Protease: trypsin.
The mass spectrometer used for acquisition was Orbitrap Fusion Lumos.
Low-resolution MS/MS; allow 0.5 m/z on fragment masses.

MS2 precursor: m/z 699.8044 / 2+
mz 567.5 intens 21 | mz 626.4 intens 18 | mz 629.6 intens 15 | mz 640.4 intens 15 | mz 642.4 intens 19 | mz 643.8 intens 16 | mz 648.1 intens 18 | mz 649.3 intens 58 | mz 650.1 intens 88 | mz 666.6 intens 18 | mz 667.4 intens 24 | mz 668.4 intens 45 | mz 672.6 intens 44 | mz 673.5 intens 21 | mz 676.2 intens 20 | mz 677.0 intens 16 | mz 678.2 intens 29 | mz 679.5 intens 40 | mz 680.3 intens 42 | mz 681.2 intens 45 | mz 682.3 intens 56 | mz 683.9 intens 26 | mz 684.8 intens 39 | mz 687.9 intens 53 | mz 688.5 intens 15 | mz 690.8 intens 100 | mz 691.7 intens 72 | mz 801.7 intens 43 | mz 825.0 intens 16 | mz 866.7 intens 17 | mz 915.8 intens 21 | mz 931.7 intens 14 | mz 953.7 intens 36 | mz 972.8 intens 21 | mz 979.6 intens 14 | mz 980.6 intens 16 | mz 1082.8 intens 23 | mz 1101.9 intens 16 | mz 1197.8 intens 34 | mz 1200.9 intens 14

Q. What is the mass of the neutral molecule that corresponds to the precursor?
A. 1397.594 Da, calculated as (m/z − 1.00728) × 2.

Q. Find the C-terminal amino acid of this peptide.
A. It is lysine (K).

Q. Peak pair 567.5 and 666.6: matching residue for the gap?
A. The gap comes to 99.1. The residue that fits is valine (V), residue mass 99.1.

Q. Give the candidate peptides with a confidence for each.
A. NSDESAEVFSADK
Est. probability: 0.99

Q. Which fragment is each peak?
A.
* 567.5 = y5
* 666.6 = y6
* 690.8 = precursor-H2O²⁺
* 866.7 = y8
* 953.7 = y9
* 979.6 = b9
* 1082.8 = y10
* 1197.8 = y11

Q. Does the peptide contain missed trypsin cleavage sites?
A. None were missed.

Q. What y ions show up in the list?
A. y5, y6, y8, y9, y10 and y11.